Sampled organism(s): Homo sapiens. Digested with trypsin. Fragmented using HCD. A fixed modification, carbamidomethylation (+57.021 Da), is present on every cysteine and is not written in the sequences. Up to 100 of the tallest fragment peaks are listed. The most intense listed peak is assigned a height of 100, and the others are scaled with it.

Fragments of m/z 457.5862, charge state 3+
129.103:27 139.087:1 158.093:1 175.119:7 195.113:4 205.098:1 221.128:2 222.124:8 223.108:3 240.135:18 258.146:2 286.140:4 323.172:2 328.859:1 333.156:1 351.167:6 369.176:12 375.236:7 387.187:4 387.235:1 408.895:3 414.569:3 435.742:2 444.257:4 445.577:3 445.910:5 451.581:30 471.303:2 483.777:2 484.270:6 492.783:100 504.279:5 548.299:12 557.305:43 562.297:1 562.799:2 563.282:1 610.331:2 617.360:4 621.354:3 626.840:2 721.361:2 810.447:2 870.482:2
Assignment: EKEPNRLESLR
Confidence: 0.99
Monoisotopic mass: 1369.7314 Da | Share of listed intensity explained: 76% | Bonds covered: 9 of 10 | From protein: Kinetochore protein NDC80 homolog (NDC80, O14777) | Position in protein: 287-297 | Observed mass: 1369.737 Da | Order not shown by the fragments: S9-L10
Peak identities:
* 158.09 = y1-NH3
* 175.12 = y1
* 240.14 = b2-H2O
* 258.15 = b2
* 328.86 = y8 3+
* 369.18 = b3-H2O
* 375.24 = y3
* 387.19 = b3
* 387.24 = y6 2+
* 414.57 = y10 3+
* 435.74 = y7-NH3 2+
* 444.26 = y7 2+
* 451.58 = parent-H2O 3+
* 483.78 = y8-H2O 2+
* 484.27 = y8-NH3 2+
* 492.78 = y8 2+
* 504.28 = y4
* 548.30 = y9-H2O 2+
* 557.31 = y9 2+
* 610.33 = internal PNRLE
* 617.36 = y5
* 621.35 = y10 2+
* 870.48 = y7-NH3